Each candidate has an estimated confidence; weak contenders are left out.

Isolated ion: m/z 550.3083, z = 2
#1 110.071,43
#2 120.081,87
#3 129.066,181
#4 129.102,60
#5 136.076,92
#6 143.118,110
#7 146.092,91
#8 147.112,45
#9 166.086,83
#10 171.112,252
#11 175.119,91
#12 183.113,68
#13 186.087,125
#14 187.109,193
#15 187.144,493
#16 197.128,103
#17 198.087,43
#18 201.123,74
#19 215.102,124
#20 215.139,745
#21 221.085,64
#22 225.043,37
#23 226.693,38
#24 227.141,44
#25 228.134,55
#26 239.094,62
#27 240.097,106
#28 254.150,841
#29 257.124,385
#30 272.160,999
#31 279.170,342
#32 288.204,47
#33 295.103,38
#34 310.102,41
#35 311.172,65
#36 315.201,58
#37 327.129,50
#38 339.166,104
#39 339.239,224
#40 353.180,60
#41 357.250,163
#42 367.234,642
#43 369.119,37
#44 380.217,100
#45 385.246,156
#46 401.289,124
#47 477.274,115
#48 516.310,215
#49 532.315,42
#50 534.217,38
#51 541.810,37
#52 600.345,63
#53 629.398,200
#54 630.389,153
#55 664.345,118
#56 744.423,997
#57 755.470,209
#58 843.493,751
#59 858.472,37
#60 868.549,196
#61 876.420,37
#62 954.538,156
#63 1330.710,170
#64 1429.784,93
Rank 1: AGQVDLDLLR [99%]
Mods: none
Formula: C47H82N14O16
Precursor mass error: -1.2 ppm
Explained intensity: 29%
Observed mass: 1098.602 Da
Residues the ladder does not order: A1-G2
Peak identities:
ion	m/z
b2	129.066
y1	175.119
b3-NH3	240.097
b3	257.124
y2	288.204
y5²⁺	315.201
b4-NH3	339.166
y3	401.289
y8-H2O²⁺	477.274
y4	516.310
y5	629.398
y6	744.423
y7	843.493

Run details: Sample organism: Homo sapiens. The proteins were cleaved with trypsin. The mass spectrometer was Orbitrap Exploris 480. Fragment peaks have been charge-reduced to 1+ wherever their charge could be determined.